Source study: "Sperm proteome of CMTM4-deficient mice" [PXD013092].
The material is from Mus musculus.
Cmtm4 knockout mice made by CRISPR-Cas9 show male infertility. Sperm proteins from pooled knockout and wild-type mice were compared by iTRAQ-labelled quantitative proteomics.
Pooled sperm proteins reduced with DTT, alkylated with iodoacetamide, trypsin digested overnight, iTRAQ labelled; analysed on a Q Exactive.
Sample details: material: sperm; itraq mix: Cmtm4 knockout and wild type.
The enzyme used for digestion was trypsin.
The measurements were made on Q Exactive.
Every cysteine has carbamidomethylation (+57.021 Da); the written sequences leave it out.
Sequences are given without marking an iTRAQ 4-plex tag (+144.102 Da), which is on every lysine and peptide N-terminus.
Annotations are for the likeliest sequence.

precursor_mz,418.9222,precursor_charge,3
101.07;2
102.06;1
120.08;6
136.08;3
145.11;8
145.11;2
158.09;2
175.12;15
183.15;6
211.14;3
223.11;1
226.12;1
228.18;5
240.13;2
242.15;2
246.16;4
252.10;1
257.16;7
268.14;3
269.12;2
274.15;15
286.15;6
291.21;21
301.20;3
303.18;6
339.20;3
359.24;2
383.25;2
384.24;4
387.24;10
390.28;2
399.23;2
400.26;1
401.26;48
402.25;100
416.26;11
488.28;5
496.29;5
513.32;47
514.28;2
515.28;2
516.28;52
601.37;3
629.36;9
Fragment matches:
* 175.12 = y1
* 303.18 = y2
* 416.26 = y3
* 513.32 = y4
* 257.16 = y4^2
* 274.15 = b1
* 387.24 = b2
* 516.28 = b3
* 629.36 = b4
* 158.09 = y1-NH3
* 286.15 = y2-NH3
* 399.23 = y3-NH3
* 496.29 = y4-NH3
* 246.16 = a1
* 359.24 = a2
* 488.28 = a3
* 601.37 = a4
* 183.15 = internal-IP-CO
* 211.14 = internal-IP
* 242.15 = internal-LQ
* 339.20 = internal-PLQ
* 101.07 = imm(Q)
* 102.06 = imm(E)
* 145.11 = whole tag
Call: EIEIIPLQR
Est. probability: 99%
Other contenders: none
Modifications: only the fixed ones | Elemental formula: C54[13C]3H99N14[15N]O16 | Calculated monoisotopic mass: 1253.7465 Da | Precursor mass error: -1.4 ppm | Matched intensity: 52% | Cleavages seen: 8 of 8 | Protein match: Inositol monophosphatase 1 (Impa1, O55023) | Residues: 265-273 | Species: Mus musculus | Precursor neutral mass: 1253.745 Da | Residues whose order the peaks leave open: none